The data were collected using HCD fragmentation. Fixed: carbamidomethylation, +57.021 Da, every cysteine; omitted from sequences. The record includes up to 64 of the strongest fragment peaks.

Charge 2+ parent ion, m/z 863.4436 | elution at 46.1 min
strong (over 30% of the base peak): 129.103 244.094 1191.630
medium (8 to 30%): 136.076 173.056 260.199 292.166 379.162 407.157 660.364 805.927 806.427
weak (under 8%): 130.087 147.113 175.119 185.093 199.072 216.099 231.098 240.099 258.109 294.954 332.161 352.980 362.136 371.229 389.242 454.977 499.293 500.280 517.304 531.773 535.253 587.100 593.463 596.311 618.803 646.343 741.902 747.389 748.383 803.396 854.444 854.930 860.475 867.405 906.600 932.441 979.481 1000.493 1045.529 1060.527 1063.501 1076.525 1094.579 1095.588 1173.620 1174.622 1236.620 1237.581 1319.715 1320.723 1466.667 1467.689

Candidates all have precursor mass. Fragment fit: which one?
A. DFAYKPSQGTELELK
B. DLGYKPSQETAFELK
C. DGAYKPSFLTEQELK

C, DGAYKPSFLTEQELK. Per candidate, the matched b and y ions number 5 for A, 5 for B and 20 for C.

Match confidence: 0.99
Peak assignments:
y1-H2O 129.103
y1-NH3 130.087
immonium Y 136.076
y1 147.113
b2 173.056
int(PS) 185.093
a3 216.099
int(TE) 231.098
int(EQ-H2O) 240.099
b3 244.094
int(EQ) 258.109
y2 260.199
int(YK) 292.166
int(PSF) 332.161
y3-H2O 371.229
a4 379.162
y3 389.242
b4 407.157
y4-H2O 499.293
y4-NH3 500.280
y4 517.304
b10-H2O++ 531.773
b5 535.253
y10++ 596.311
y5 646.343
y11++ 660.364
y12++ 741.902
y6 747.389
y14++ 805.927
y14++ iso1 806.427
p-H2O++ 854.444
p-NH3++ 854.930
y7 860.475
b9 979.481
b10-NH3 1063.501
y9 1094.579
y9 iso1 1095.588
y10-H2O 1173.620
y10-H2O iso1 1174.622
y10 1191.630
y11 1319.715
y11 iso1 1320.723
b13 1466.667